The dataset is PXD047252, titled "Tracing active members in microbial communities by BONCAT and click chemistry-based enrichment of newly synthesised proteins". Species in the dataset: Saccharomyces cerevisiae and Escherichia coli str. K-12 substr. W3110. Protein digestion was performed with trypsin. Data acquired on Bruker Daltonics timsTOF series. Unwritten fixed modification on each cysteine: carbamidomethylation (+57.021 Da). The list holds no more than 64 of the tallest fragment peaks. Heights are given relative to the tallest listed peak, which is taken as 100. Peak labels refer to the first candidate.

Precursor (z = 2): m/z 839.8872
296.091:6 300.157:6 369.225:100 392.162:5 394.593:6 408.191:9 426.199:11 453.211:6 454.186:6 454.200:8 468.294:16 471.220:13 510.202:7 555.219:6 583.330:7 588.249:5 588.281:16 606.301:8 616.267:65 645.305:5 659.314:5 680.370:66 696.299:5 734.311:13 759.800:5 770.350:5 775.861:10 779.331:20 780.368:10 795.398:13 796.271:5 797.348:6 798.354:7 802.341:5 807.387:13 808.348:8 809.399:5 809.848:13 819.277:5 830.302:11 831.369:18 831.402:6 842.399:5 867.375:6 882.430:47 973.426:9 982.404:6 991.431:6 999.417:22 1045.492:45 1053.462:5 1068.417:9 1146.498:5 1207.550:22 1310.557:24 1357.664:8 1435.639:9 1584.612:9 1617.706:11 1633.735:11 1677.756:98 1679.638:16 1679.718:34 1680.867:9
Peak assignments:
mz,ion
369.23,y3+
680.37,y6+
616.27,b6-H2O+
882.43,y8+
1045.49,y9+
1310.56,b12+
999.42,b9+
779.33,b7-H2O+
831.37,precursor-NH3++
468.29,y4+
471.22,b5+
795.40,y7+
454.20,b5-NH3+
583.33,y5+
300.16,b3+
453.21,b5-H2O+
797.35,b7+
Best candidate: ELGGNYYSDPDVPPR
Estimated probability: 99%
Chemical formula: C74H107N19O26; Error: -2.2 ppm; Bond coverage: 9 of 14; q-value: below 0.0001; Species: Escherichia coli